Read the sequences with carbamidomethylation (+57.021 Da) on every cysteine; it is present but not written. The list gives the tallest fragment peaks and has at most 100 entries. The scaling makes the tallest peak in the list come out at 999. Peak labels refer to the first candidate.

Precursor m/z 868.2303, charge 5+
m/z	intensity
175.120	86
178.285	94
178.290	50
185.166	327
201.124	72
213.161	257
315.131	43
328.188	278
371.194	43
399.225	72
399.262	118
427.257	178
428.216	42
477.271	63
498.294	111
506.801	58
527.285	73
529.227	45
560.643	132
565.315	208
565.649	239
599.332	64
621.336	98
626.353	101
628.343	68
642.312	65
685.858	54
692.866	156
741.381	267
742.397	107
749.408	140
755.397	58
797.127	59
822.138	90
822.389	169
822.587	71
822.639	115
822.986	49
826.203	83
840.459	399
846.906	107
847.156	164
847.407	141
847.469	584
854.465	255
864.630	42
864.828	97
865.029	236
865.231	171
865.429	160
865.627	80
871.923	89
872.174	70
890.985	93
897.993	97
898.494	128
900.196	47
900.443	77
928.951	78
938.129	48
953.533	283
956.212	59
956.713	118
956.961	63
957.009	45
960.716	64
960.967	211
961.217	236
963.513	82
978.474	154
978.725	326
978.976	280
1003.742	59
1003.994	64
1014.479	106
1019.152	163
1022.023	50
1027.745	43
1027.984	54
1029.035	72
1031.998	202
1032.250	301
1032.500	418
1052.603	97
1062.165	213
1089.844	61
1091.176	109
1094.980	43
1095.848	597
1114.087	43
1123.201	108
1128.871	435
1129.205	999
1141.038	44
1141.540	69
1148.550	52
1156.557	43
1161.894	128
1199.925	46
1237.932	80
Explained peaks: [(175.120, "y1"), (506.801, "y8++"), (621.336, "y11++"), (692.866, "y12++"), (749.408, "y13++"), (847.469, "y15++"), (565.315, "y15+++"), (897.993, "y16++"), (963.513, "y17++"), (1029.035, "y18++"), (1114.087, "y20++"), (1014.479, "y27+++"), (1062.165, "y28+++"), (1095.848, "y29+++"), (1128.871, "y30+++"), (1161.894, "y31+++"), (1237.932, "y33+++"), (213.161, "b2"), (328.188, "b3"), (427.257, "b4"), (498.294, "b5"), (626.353, "b6"), (741.381, "b7"), (854.465, "b8"), (953.533, "b9"), (1052.603, "b10"), (1141.038, "b21++"), (185.166, "a2"), (399.262, "a4"), (864.630, "p-H2O^5"), (864.828, "p-NH3^5"), (201.124, "int. VT"), (315.131, "int. AQD"), (371.194, "int. IE(me)GG"), (428.216, "int. AQDL"), (565.649, "y15+++ M+1"), (865.029, "p-NH3^5 M+1"), (865.231, "p-NH3^5 M+2"), (865.429, "p-NH3^5 M+3"), (898.494, "y16++ M+1"), (1129.205, "y30+++ M+1"), (1141.540, "b21++ M+1")]
Rank 1: LVDVAQDLVVTE(me)DDCGTHEGIMMTPVIE(me)GGDVKEPLRDR (confidence 0.15); else LVDVAQDLVVTEDDCGTHE(me)GIMMTPVIE(me)GGDVKEPLRDR (confidence 0.15); else LVDVAQDLVVTED(me)DCGTHEGIMMTPVIE(me)GGDVKEPLRDR (confidence 0.05); else LVDVAQDLVVTEDD(me)CGTHEGIMMTPVIE(me)GGDVKEPLRDR (confidence 0.05); else something else (confidence 0.60)

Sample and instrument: Taxonomy: Escherichia coli. Recorded for this sample: fraction: peptide SEC fraction 5. The sample was digested using trypsin. Precursors were fragmented using HCD; instrument: Orbitrap Fusion Lumos.